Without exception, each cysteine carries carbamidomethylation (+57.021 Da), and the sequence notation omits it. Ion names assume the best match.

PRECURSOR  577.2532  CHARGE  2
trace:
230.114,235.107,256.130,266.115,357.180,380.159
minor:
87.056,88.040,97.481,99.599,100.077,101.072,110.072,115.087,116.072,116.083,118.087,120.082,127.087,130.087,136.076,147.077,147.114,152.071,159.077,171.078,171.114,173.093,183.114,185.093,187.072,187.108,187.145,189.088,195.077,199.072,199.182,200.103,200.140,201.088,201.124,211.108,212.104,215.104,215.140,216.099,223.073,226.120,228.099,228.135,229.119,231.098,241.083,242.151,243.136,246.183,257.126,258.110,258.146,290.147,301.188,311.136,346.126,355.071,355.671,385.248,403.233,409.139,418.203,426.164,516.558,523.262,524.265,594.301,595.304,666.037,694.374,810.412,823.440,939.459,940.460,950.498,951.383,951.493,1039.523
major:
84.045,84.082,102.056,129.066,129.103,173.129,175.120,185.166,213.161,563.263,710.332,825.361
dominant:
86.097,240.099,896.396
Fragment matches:
mz,ion
175.12,y(1)
290.15,y(2)
403.23,y(3)
563.26,y(4)
710.33,y(5)
355.67,y(5)++
825.36,y(6)
896.40,y(7)
258.11,b(2)
240.10,b(2)-H2O
241.08,b(2)-NH3
311.14,b(3)-H2O
426.16,b(4)-H2O
102.06,a(1)
230.11,a(2)
159.08,internal-AD-CO
187.07,internal-AD
200.10,internal-QA
201.12,internal-ID-CO
229.12,internal-ID
84.05,imm. E-H2O
86.10,imm. L/I
88.04,imm. D
101.07,imm. Q
120.08,imm. F
Top candidate: EQADFCIDR (prob. 99%)
Modified residues: only the fixed ones
Calculated mass: 1152.4870 Da
Error: +4.2 ppm
Backbone bonds with an ion: 7 of 8
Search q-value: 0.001
Residues the ladder does not order: E1-Q2

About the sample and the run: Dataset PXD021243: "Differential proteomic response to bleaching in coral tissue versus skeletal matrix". Digest: trypsin. Run on Q Exactive, fragmented with HCD.